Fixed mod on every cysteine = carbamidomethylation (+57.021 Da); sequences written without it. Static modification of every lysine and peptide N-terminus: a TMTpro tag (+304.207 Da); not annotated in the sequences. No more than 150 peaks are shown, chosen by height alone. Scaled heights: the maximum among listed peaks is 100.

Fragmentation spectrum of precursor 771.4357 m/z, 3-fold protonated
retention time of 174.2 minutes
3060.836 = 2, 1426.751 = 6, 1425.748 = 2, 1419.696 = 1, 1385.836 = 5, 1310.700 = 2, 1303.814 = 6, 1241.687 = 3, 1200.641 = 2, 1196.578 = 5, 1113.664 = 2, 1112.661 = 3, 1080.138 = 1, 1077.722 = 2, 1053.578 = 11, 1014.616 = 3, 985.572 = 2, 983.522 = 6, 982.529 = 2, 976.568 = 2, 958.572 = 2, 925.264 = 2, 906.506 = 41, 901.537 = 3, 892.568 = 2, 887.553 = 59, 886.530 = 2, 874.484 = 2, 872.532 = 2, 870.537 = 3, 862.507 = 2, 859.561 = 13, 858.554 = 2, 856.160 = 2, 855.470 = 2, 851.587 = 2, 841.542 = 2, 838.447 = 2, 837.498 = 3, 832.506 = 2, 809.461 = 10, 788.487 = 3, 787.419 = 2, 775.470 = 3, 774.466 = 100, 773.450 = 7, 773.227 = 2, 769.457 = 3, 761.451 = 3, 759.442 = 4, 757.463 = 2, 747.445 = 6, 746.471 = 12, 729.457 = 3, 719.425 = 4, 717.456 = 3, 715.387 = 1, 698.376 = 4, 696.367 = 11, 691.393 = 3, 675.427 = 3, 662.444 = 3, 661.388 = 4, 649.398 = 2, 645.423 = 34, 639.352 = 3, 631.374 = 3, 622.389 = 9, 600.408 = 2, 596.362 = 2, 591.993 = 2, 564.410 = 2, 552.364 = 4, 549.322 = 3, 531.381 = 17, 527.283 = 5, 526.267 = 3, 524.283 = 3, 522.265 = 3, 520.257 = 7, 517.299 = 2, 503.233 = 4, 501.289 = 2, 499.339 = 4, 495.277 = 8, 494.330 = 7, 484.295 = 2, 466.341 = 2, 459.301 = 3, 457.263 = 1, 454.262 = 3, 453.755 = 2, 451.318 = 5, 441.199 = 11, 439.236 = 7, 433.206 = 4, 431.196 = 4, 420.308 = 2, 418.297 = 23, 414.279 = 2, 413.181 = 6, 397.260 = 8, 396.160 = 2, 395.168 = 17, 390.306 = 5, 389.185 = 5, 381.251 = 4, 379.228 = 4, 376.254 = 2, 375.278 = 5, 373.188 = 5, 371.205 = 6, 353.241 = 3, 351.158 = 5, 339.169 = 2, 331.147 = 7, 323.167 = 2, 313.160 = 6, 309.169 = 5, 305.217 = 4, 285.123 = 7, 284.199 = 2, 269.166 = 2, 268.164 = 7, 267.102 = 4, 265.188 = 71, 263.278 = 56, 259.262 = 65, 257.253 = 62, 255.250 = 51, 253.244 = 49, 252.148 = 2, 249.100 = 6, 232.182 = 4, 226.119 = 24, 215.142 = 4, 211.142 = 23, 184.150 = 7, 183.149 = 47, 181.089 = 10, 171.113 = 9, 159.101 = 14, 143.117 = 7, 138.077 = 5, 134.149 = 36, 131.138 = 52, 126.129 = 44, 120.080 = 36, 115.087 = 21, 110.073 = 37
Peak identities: 774.466 [b4] | 887.553 [b5] | 131.138 [tag reporter] | 126.129 [tag reporter] | 906.506 [y8] | 110.073 [immonium H] | 120.080 [immonium F] | 134.149 [tag reporter] | 645.423 [b3] | 418.297 [b1] | 395.168 [y3-18] | 531.381 [b2] | 859.561 [a5] | 746.471 [a4] | 1053.578 [y9] | 696.367 [y6] | 809.461 [y7] | 622.389 [int PLGLIQ] | 520.257 [int PQFF] | 285.123 [y2] | 268.164 [int PLG] | 413.181 [y3] | 527.283 [y9^2] | 390.306 [a1] | 373.188 [int PQF] | 305.217 [intact tag] | 381.251 [int PLGL] | 870.537 [b5-17] | 1112.661 [b7] | 526.267 [y4] | 775.470 [b4 M+1] | 639.352 [y5] | 1200.641 [y10] | 269.166 [int PLG M+1] | 1425.748 [y12] | 1310.700 [y11-18] | 453.755 [y8^2] | 284.199 [int LGL] | 1113.664 [b7 M+1]
Putative peptide: IINELPQFFPLGLIQHE
Reliability: firm, 99%
Alternative assignments: none
Modifications: only the fixed ones | Matched intensity: 43% | Bonds covered: 14 of 16 | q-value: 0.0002

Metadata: Sample organism: Cricetulus griseus. Recorded for this sample: run type: fraction series; strain: CHO-K1 GS; material: cells; extract: tryptic peptides, high pH reversed-phase fraction; fraction: fraction 4. The enzyme used for digestion was trypsin. MS used: timsTOF Pro.